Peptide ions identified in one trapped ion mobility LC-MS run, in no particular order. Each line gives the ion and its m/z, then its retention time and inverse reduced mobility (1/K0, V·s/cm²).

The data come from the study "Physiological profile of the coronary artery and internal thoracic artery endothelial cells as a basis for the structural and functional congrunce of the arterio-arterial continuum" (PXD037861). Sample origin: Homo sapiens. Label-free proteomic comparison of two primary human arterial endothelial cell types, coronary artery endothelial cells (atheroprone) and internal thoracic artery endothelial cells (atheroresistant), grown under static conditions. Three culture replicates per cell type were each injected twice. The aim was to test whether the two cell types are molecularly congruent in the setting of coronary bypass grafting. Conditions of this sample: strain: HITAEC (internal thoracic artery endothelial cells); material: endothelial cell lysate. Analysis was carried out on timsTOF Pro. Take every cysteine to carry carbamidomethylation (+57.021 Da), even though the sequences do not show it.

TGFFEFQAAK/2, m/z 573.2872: 25.8 min, 1/K0 0.905
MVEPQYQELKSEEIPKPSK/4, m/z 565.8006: 18.6 min, 1/K0 0.889
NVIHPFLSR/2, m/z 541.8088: 16.9 min, 1/K0 0.894
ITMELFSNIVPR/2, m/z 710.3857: 36.0 min, 1/K0 1.022
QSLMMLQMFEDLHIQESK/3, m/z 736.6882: 40.1 min, 1/K0 0.957
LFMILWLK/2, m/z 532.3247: 42.4 min, 1/K0 0.883
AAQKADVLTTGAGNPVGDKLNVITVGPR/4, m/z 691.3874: 25.3 min, 1/K0 0.985
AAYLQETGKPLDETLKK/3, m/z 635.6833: 16.3 min, 1/K0 0.893
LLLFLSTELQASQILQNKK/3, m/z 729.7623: 38.9 min, 1/K0 1.002
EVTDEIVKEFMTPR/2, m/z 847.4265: 32.4 min, 1/K0 1.157
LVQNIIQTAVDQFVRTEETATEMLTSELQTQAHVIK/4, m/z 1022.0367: 47.3 min, 1/K0 1.113
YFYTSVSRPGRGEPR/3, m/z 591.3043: 12.5 min, 1/K0 0.916
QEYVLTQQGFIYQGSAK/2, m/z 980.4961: 25.8 min, 1/K0 1.171
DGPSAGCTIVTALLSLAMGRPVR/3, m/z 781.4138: 47.2 min, 1/K0 1.018
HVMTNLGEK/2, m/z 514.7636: 8.0 min, 1/K0 0.883
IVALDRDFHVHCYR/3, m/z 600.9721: 17.9 min, 1/K0 0.913
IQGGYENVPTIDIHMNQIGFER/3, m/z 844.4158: 31.3 min, 1/K0 0.985
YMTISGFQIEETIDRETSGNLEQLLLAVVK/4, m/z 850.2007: 47.0 min, 1/K0 1.043
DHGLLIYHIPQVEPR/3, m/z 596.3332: 26.4 min, 1/K0 0.933